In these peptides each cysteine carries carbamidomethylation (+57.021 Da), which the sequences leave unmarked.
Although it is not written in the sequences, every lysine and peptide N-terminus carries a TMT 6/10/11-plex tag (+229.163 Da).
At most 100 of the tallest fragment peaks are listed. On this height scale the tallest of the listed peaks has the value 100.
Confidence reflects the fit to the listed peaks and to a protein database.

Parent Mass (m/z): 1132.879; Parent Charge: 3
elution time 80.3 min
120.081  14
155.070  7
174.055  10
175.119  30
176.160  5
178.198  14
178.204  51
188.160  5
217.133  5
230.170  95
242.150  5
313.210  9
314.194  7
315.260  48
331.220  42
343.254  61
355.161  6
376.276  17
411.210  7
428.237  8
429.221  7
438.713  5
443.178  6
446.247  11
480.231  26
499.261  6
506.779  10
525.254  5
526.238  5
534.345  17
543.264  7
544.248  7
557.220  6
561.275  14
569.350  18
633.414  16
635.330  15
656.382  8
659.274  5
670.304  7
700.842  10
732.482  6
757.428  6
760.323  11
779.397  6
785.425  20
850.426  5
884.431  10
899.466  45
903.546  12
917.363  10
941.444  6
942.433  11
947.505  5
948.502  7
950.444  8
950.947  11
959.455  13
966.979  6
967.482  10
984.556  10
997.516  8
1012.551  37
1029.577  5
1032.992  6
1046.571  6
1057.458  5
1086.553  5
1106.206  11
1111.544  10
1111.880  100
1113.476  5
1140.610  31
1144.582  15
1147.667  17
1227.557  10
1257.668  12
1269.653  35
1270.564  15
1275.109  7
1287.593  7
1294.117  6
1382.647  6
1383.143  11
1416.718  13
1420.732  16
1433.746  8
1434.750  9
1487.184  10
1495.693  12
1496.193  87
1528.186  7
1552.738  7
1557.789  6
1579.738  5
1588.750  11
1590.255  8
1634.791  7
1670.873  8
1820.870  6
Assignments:
* 230.170 = tag ion
* 343.254 = b1+
* 315.260 = a1+
* 899.466 = b6+
* 331.220 = y2+
* 1012.551 = b7+
* 1269.653 = b9+
* 1140.610 = b8+
* 175.119 = y1+
* 785.425 = b5+
* 569.350 = b3+
* 120.081 = imm F
* 561.275 = y4+
* 959.455 = y8-CH4SO+
* 1416.718 = b10+
* 446.247 = y3+
* 760.323 = y6-NH3+
* 1111.544 = parent-CH4SO+++
* 984.556 = a7+
* 313.210 = y2-H2O+
* 656.382 = b4+
* 428.237 = y3-H2O+
* 544.248 = y4-NH3+
* 543.264 = y4-H2O+
* 1634.791 = b11+
* 314.194 = y2-NH3+
* 1287.593 = y12-CH4SO+
* 429.221 = y3-NH3+
* 670.304 = int. PESENL
* 557.220 = int. PESEN
* 443.178 = int. PESE
* 757.428 = a5+
* 438.713 = y7++
* 659.274 = y5-NH3+
Putative peptide: LPESENLQEFW(+31.99)ANLIGGVDM(+15.99)VTDDDRR - very likely, 85%
Mods: dioxidation on W11 and oxidation on M20 | Formula: C142[13C]4H227N38[15N]O52S | Matched intensity: 45% | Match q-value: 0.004 | From protein: Fatty acid synthase (Fasn, P19096) | Organism: Mus musculus | Neutral mass: 3395.615 Da | Order not fixed by the main ion series: P2-E3, A12-M20, V21-D23

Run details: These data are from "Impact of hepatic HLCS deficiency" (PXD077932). The sample was obtained from Mus musculus. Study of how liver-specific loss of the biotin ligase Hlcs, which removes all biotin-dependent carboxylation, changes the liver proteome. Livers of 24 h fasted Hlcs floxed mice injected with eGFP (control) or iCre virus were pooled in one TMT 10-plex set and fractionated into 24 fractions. Digestion was done with trypsin. Run on Orbitrap Fusion Lumos, fragmented with HCD.